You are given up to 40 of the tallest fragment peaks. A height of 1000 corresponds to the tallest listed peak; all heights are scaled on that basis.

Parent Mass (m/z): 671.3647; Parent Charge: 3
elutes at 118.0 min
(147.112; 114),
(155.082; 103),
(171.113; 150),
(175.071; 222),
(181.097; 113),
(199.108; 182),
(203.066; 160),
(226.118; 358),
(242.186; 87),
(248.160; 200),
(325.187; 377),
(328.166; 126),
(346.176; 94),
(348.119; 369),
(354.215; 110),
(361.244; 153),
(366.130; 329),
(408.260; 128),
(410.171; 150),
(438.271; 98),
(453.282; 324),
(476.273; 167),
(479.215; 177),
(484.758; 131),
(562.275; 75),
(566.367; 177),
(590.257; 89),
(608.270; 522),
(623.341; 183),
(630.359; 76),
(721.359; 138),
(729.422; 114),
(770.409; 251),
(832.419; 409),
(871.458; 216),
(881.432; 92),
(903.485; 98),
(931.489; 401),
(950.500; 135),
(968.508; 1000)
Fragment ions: {"y1+": 147.112, "y2+": 248.160, "y3+": 361.244, "y4+": 476.273, "y5+": 623.341, "y6+": 770.409, "y7+": 871.458, "y8+": 968.508, "y8++": 484.758, "b2+": 203.066, "b3+": 366.130, "b4+": 479.215, "b7+": 832.419, "b8+": 931.489, "y8-H2O+": 950.500, "b3-H2O+": 348.119, "a2+": 175.071, "int PT-CO": 171.113, "int PT-H2O": 181.097, "int PT": 199.108, "int PQ": 226.118, "int LK": 242.186, "int PQV": 325.187, "int PTF-H2O": 328.166, "int PTF": 346.176, "int KPQ": 354.215, "int FFD": 410.171, "int PQVL": 438.271, "int KPQV": 453.282, "int PTFFD": 608.270, "int PTFFDI": 721.359}
Rank 1: DSYLKPQVLPTFFDITK - 99%
PTMs: none | Error: +2.8 ppm | Source protein: glutamate synthase (ferredoxin) (LOC548016, I1N8S9) | Position in protein: 667-683 | Species: Glycine max

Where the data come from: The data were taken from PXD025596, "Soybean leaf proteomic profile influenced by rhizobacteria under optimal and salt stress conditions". Organism: Glycine max. Peptides were generated by digestion with trypsin. MS instrument: Q Exactive HF.